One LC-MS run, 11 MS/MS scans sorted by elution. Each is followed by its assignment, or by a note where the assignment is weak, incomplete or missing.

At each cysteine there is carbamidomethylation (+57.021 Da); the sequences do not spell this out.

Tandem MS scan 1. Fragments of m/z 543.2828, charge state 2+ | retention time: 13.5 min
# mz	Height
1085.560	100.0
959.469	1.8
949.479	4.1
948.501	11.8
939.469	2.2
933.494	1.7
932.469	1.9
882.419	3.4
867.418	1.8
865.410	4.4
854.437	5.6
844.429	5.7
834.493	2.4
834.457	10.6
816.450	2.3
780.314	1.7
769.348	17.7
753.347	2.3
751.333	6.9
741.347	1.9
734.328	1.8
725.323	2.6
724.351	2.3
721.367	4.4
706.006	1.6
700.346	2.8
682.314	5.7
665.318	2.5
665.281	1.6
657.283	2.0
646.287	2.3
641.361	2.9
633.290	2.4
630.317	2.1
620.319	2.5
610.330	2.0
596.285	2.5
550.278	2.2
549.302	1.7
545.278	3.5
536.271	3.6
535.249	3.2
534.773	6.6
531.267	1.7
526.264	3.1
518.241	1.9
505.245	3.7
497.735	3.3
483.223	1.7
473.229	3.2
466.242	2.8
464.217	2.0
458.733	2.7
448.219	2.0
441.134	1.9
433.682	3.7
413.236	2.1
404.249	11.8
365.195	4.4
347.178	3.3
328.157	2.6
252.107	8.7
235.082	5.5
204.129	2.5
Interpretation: HNITTDSLGK
Estimated probability: 99%
Peak identities:
235.082  b2-NH3
252.107  b2
347.178  b3-H2O
365.195  b3
404.249  y4
466.242  b4
534.773  p-NH3²⁺
620.319  y6
665.281  b6-NH3
682.314  b6
721.367  y7
741.347  a7
751.333  b7-H2O
769.348  b7
816.450  y8-H2O
834.457  y8
854.437  a8
865.410  b8-NH3
882.419  b8
939.469  b9
948.501  y9
1085.560  p

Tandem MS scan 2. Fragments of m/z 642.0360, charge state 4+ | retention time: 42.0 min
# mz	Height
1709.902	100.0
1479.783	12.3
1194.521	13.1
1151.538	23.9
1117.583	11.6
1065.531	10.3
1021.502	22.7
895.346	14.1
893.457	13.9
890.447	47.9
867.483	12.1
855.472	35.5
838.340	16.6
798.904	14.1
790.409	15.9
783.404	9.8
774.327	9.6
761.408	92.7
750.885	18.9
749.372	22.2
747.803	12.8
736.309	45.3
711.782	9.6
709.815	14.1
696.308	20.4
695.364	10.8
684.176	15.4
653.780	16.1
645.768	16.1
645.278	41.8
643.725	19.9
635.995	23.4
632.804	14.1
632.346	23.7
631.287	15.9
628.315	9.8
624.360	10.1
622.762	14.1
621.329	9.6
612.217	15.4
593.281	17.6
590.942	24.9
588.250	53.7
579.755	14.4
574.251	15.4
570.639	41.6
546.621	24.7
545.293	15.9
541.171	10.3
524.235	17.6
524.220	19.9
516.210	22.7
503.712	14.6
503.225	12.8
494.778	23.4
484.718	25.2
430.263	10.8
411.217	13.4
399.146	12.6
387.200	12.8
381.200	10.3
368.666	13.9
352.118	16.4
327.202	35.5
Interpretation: HFEGQHFYENQEEEGEDVITK
Estimated probability: 90%
Peak identities:
368.666  b6²⁺
381.200  y7²⁺
516.210  b12³⁺
588.250  b9²⁺
645.278  b10²⁺
736.309  b6
761.408  y7
838.340  b13²⁺
890.447  y8

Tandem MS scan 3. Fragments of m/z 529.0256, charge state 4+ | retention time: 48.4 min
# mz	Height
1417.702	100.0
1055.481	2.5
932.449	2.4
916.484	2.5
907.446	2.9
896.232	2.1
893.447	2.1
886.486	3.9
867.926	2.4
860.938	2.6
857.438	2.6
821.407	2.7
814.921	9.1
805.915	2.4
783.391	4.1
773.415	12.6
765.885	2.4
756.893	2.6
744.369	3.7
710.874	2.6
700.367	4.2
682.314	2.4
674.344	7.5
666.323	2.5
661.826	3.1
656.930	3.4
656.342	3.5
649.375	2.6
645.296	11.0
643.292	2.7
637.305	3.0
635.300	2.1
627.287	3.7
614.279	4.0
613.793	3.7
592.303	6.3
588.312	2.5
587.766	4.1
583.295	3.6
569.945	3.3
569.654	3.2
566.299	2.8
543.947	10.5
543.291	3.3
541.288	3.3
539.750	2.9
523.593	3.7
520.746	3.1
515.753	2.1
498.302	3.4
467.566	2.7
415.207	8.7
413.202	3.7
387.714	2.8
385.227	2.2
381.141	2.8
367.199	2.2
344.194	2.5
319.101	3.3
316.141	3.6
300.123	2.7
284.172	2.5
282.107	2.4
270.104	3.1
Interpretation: GLLSDPIPHCHIVSTTTHK
Estimated probability: 99%
Peak identities:
284.172  y2
385.227  y3
413.202  internal LSDP
543.291  b15³⁺
583.295  y10-H2O²⁺
592.303  y10²⁺
645.296  internal PHCHI
656.342  b18³⁺
661.826  b12-H2O²⁺
674.344  y6
756.893  y13-H2O²⁺
765.885  y13²⁺
773.415  y7
805.915  y14-NH3²⁺
886.486  y8
1417.702  y12

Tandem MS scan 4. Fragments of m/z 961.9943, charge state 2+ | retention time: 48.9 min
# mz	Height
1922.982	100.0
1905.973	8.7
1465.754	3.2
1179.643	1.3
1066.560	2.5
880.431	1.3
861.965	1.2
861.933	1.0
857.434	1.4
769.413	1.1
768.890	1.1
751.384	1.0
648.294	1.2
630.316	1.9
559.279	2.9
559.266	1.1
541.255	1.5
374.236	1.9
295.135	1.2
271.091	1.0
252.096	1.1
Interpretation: SLADATANLEGNKTYLNK
Estimated probability: 90%
Peak identities:
374.236  y3
541.255  b6-H2O
559.266  b6
630.316  b7
768.890  y14²⁺
857.434  b9
861.933  y16²⁺
880.431  b17-NH3²⁺
1066.560  y9
1179.643  y10
1465.754  y13
1922.982  p

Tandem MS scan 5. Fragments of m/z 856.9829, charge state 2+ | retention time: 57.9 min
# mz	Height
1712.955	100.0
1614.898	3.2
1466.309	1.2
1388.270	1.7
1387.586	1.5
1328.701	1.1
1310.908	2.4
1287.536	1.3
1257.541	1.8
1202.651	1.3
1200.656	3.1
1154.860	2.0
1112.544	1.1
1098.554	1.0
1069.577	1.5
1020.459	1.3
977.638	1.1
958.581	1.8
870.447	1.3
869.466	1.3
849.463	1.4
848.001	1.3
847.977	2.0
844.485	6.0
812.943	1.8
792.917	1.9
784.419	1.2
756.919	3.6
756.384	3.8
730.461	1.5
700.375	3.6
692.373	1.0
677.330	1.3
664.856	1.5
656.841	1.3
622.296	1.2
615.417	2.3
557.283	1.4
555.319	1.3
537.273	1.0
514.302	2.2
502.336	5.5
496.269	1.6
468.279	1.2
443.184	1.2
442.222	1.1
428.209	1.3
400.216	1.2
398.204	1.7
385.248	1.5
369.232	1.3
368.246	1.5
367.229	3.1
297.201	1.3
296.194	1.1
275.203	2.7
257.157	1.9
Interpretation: VTLAQNELNDLVQKK
Estimated probability: 99%
Peak identities:
275.203  y2
296.194  b3-H2O
367.229  b4-H2O
385.248  b4
443.184  internal AQNE
496.269  b5-NH3
502.336  y4
615.417  y5
664.856  y11²⁺
700.375  y12²⁺
756.384  b7
756.919  y13²⁺
844.485  y7
847.977  p-H2O²⁺
869.466  b8
1069.577  y9-NH3
1098.554  b10
1200.656  y10
1328.701  y11
1712.955  p

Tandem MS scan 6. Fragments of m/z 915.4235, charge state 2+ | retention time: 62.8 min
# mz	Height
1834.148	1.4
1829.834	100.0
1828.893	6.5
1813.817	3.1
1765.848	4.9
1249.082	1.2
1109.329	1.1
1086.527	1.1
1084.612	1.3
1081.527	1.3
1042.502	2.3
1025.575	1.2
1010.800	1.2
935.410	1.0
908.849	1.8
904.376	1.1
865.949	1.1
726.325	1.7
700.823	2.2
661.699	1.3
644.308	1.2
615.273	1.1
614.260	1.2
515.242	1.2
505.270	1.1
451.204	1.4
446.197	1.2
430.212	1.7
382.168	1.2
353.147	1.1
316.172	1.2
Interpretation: KWDPNM(ox)APYIYMER
Estimated probability: 40%
Lower-ranked matches: KWDPNMAPYIYM(ox)ER (20%)
The doubt is over which residue is modified.
Peak identities for the leading candidate:
430.212  b3
700.823  y11²⁺
1042.502  y8
1829.834  p

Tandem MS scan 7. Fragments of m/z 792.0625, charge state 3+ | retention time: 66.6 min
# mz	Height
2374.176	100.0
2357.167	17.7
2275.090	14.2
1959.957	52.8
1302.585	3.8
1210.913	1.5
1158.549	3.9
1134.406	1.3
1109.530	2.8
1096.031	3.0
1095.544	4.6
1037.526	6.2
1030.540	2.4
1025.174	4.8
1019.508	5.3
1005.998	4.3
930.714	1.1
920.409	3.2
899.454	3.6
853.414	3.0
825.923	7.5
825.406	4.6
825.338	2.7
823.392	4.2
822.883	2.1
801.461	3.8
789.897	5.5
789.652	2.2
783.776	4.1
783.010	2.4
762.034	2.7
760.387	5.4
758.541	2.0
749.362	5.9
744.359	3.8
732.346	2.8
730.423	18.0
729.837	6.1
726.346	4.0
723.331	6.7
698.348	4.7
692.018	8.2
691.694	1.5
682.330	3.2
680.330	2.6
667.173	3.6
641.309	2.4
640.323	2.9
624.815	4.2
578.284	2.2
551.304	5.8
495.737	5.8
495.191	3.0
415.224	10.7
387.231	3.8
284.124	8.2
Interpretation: VSDIYFAGHFHANNAPMILTR
Estimated probability: 90%
Peak identities:
284.124  b3-H2O
415.224  b4
495.737  b9²⁺
578.284  b5
730.423  y6
789.897  y14²⁺
801.461  y7
822.883  b15²⁺
825.406  y15²⁺
853.414  b8
1959.957  y17
2275.090  y20
2374.176  p

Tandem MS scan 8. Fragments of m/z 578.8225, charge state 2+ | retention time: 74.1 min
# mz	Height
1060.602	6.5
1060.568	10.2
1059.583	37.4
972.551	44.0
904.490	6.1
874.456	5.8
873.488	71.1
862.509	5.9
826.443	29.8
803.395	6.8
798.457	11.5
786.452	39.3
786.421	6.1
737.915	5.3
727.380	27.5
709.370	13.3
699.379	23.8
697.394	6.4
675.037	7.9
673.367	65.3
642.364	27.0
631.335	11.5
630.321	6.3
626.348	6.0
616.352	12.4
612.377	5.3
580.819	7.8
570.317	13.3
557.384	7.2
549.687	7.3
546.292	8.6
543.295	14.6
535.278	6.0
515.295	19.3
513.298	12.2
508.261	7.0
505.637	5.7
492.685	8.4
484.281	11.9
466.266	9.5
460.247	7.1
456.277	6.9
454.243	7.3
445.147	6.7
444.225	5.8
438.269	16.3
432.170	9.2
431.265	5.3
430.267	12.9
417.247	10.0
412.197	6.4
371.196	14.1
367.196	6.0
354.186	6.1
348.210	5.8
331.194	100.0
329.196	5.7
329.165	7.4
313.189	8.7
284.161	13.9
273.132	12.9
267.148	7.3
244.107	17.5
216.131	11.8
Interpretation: FESHLIVPSK
Estimated probability: 60%
Peak identities:
216.131  y2-H2O
284.161  internal VPS
313.189  y3-H2O
331.194  y3
430.267  y4
570.317  p-NH3²⁺
699.379  a6
709.370  b6-H2O
727.380  b6
826.443  b7
862.509  y8-H2O

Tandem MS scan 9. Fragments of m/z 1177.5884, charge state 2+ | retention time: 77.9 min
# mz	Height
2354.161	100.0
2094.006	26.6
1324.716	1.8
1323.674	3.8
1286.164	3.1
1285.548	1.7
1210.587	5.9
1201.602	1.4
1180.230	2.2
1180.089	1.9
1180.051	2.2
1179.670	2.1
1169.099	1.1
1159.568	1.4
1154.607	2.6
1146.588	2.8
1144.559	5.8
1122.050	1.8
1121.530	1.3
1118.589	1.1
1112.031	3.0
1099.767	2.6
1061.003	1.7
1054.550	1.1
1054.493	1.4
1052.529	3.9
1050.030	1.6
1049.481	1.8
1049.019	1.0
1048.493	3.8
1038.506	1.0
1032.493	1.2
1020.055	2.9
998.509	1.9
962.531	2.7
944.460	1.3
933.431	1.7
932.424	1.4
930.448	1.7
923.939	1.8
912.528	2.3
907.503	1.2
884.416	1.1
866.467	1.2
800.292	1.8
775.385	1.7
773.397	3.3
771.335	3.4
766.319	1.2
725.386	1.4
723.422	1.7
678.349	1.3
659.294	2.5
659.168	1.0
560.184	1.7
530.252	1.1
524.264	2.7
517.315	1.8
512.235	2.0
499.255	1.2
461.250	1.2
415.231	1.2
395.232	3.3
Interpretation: LFPGDEICVIGTDAQITEFTK
Estimated probability: 99%
Peak identities:
395.232  y3
415.231  b4
512.235  internal PGDEI
524.264  y4
530.252  b5
659.294  b6
866.467  y7
932.424  b8
1038.506  y19-H2O²⁺
1052.529  y9
1112.031  y20-H2O²⁺
1144.559  b10
1201.602  b11
1210.587  y11
1323.674  y12
2094.006  y19
2354.161  p

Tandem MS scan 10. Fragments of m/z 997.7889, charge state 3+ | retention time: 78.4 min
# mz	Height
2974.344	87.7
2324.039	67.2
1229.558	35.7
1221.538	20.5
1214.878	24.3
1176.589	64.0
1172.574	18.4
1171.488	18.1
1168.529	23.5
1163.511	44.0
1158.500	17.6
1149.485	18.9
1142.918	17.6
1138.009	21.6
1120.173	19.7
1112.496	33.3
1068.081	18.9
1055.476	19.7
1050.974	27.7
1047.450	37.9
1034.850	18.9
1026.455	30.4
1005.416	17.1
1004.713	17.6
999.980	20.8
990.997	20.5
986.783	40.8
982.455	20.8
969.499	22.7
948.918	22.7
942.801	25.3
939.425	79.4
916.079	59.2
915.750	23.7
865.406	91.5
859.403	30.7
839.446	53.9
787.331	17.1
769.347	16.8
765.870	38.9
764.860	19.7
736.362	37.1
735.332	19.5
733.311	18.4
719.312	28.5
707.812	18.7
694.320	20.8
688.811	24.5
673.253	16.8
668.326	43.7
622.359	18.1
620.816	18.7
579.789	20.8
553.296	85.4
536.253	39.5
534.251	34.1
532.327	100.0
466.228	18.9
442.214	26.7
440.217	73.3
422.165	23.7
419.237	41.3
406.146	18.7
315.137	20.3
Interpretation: DLPNIDPESMYTSGNGQGFEYGSLPFR
Estimated probability: 90%
Peak identities:
419.237  y3
440.217  b4
532.327  y4
553.296  b5
668.326  b6
736.362  y13²⁺
764.860  y14²⁺
839.446  y7
1112.496  b10
1172.574  y10
2324.039  y21

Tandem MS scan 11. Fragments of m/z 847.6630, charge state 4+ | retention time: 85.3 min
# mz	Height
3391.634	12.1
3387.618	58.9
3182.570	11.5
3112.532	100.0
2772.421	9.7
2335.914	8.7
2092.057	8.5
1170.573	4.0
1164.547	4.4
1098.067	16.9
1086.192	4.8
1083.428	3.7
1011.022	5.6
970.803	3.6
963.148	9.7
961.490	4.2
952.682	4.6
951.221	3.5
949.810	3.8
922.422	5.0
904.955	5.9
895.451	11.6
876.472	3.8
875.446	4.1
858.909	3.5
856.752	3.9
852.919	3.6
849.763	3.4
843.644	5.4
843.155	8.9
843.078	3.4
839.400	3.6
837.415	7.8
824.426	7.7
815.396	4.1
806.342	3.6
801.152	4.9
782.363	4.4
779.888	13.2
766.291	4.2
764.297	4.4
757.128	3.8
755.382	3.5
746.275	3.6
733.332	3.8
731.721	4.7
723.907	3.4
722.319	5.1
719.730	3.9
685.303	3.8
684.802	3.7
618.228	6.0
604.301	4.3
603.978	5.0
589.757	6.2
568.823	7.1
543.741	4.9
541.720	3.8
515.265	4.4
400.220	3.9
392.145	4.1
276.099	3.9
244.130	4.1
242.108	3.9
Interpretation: MGSPEDFGNFITAVIHEGSFDKLASYIDQAK
Estimated probability: 90%
Peak identities:
244.130  internal DK
276.099  b3
392.145  internal EDF
568.823  y10²⁺
731.721  y20³⁺
746.275  b7-H2O
764.297  b7
824.426  y7
843.155  p-H2O⁴⁺
858.909  b16²⁺
875.446  y24³⁺
895.451  y8
904.955  y16²⁺
961.490  y17²⁺
1011.022  y18²⁺
1086.192  y30³⁺
2092.057  y19
3112.532  y28
3182.570  y29-NH3
3387.618  p

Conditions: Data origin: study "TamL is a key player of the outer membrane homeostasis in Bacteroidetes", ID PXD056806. Source species: Flavobacterium johnsoniae. Sample conditions: medium: CYE medium. The digestion used trypsin. Instrument | timsTOF Pro.